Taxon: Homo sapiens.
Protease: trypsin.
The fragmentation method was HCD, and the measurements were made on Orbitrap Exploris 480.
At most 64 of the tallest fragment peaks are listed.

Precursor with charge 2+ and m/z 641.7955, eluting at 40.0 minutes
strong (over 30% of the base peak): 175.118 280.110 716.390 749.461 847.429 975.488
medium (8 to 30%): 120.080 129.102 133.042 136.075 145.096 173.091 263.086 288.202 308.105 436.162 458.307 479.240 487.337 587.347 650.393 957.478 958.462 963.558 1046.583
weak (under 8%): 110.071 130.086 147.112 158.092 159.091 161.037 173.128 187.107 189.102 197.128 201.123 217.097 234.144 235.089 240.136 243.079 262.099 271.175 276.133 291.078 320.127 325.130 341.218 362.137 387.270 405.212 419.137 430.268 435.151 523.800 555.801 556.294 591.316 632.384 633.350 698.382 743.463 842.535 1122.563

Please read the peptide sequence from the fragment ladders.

Precursor m/z = 641.7955, charge = 2+, neutral mass = 1281.576 Da.

With water plus a proton (19.018) as the starting point, the y ladder from the C-terminus reads:
y1 175.118: +156.100 = R
y2 288.202: +113.084 = L/I
y3 387.270: +99.068 = V
y4 458.307: +71.037 = A
y5 587.347: +129.040 = E
y6 716.390: +129.043 = E
y7 847.429: +131.039 = M
y8 975.488: +128.059 = Q
y9 1122.563: +147.075 = F
From the end of the y ladder to the whole peptide (MH+): 160.02 = C(+57.02)

b series read N-terminus first; origin at a proton (1.007):
b2 308.105: +307.098 = a mass that would fit C(+57.02) + F
b3 436.162: +128.057 = Q

Peptide: C[Carbamidomethyl]FQMEEAVLR | calculated mass: 1281.585 Da. These steps cannot tell L from I.

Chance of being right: 0.99
Peak labels: Imm-F at 120.080; a1 at 133.042; y1-NH3 at 158.092; y1 at 175.118; y2-NH3 at 271.175; internal FQ at 276.133; a2 at 280.110; y2 at 288.202; b2 at 308.105; y3 at 387.270; b3-NH3 at 419.137; b3 at 436.162; y4 at 458.307; y8-H2O 2+ at 479.240; y5 at 587.347; y6-H2O at 698.382; y6 at 716.390; y7 at 847.429; y8-H2O at 957.478; y8-NH3 at 958.462; y8 at 975.488; y9 at 1122.563